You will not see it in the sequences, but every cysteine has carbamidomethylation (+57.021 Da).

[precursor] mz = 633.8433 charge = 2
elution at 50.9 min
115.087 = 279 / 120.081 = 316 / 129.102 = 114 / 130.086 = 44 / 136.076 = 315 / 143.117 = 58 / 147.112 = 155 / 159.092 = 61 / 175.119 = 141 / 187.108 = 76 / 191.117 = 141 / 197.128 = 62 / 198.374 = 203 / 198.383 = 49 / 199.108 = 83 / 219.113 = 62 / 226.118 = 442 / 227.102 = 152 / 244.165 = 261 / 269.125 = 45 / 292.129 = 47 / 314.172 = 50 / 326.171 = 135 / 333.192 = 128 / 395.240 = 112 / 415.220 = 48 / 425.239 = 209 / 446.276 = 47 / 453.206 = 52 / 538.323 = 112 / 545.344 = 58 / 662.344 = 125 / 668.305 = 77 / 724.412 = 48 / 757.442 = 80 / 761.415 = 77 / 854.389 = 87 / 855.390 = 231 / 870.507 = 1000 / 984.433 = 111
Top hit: GNPQPVEVIWK
How sure: 0.99
Monoisotopic mass: 1265.6768 Da | Error: -3.8 ppm | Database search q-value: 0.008
Explained peaks: 147.112: y1; 333.192: y2; 446.276: y3; 545.344: y4; 870.507: y7; 269.125: b3; 129.102: y1-H2O; 130.086: y1-NH3; 326.171: PVE internal; 425.239: PVEV internal; 538.323: PVEVI internal; 159.092: imm. W

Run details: This one is from Schistosoma mansoni. The sample: material: esophageal fragment of adult worm; time: adult, 45 days after mouse infection. Peptides were generated by digestion with trypsin. Analysis was carried out on Q Exactive HF.